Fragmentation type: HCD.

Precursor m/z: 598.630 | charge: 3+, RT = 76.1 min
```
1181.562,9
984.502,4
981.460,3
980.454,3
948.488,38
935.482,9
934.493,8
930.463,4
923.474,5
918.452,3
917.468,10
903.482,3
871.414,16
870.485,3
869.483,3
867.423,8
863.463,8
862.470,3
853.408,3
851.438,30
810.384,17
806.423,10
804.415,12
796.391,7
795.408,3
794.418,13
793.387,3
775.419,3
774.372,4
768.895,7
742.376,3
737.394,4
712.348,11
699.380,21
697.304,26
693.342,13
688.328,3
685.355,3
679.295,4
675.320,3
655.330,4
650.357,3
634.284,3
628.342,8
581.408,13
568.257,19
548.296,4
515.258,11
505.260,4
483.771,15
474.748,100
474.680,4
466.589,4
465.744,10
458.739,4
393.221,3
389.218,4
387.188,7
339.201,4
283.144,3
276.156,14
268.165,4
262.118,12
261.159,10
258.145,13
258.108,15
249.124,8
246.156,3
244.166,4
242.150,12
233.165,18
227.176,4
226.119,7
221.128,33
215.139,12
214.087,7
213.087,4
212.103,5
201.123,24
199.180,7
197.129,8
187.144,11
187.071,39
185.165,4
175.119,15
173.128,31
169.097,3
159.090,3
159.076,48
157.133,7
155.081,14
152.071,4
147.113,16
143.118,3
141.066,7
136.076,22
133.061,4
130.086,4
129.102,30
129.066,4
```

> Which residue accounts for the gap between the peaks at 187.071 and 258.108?
gap=71.037; residue=alanine (A); residue mass=71.037

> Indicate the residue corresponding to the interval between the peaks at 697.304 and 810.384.
The match is leucine or isoleucine (L/I): gap 113.080, residue mass 113.084.

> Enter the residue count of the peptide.
It has 15 residues.

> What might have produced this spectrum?
DAALNKEELLEYEEK (confidence 99%)

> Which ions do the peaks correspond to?
147.113 = y1 | 276.156 = y2 | 568.257 = y4 | 697.304 = y5 | 810.384 = y6 | 923.474 = y7 | 1181.562 = y9 | 655.330 = y10(2+) | 712.348 = y11(2+) | 768.895 = y12(2+) | 804.415 = y13(2+) | 187.071 = b2 | 258.108 = b3 | 742.376 = b7 | 871.414 = b8 | 984.502 = b9 | 129.102 = y1-H2O | 130.086 = y1-NH3 | 258.145 = y2-H2O | 387.188 = y3-H2O | 679.295 = y5-H2O | 795.408 = y13-H2O(2+) | 853.408 = b8-H2O | 159.076 = a2 | 136.076 = immonium Y

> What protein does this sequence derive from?
Ubiquitin carboxyl-terminal hydrolase 5 (USP5, P45974), residues 494 to 508.

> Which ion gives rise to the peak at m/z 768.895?
The peak at m/z 768.895 belongs to y12(2+), i.e. the last 12 residues (LNKEELLEYEEK), charge 2+.

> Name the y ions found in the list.
y1, y2, y4, y5, y6, y7, y9, y10, y11, y12 and y13.

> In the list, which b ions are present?
b2, b3, b7, b8 and b9.